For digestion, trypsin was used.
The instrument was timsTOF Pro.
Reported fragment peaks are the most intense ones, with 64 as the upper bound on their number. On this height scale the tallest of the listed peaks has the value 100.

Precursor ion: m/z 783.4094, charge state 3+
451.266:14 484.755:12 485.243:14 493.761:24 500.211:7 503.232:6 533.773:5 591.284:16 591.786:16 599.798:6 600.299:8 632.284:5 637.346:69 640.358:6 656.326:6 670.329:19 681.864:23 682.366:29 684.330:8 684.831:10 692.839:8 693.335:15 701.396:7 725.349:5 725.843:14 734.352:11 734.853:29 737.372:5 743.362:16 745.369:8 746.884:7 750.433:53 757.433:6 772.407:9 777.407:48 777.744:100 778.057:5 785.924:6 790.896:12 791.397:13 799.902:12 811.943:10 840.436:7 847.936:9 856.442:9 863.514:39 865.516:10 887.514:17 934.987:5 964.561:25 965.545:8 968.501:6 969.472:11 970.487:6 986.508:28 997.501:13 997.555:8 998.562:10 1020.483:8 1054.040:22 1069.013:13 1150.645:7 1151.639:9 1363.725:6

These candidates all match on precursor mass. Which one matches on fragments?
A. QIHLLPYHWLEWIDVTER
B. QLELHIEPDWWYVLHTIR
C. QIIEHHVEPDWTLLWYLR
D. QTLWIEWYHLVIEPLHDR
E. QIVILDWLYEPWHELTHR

C = QIIEHHVEPDWTLLWYLR. b and y ions matched: 1 for A, 3 for B, 16 for C, 2 for D and 3 for E.

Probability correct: 0.99
Peak labels:
ion	m/z
y(3)	451.266
b(8)-H2O²⁺	484.755
b(8)-NH3²⁺	485.243
b(8)²⁺	493.761
int. PDWT	500.211
b(9)-NH3²⁺	533.773
b(10)-NH3²⁺	591.284
b(10)-NH3²⁺ 13C	591.786
b(10)²⁺	599.798
b(10)²⁺ 13C	600.299
y(4)	637.346
y(10)²⁺	681.864
y(10)²⁺ 13C	682.366
b(11)-NH3²⁺	684.330
b(11)-NH3²⁺ 13C	684.831
b(11)²⁺	692.839
b(12)-H2O²⁺	734.352
b(12)-NH3²⁺	734.853
y(11)-H2O²⁺	737.372
b(12)²⁺	743.362
y(5)	750.433
precursor-H2O³⁺	777.407
precursor-NH3³⁺	777.744
b(13)-H2O²⁺	790.896
b(13)-NH3²⁺	791.397
b(13)²⁺	799.902
b(7)-NH3	840.436
b(14)-NH3²⁺	847.936
b(14)²⁺	856.442
y(6)	863.514
y(7)	964.561
b(8)-H2O	968.501
b(8)-NH3	969.472
b(8)	986.508
y(15)²⁺	997.501
y(16)²⁺	1054.040
y(8)	1150.645
y(8) 13C	1151.639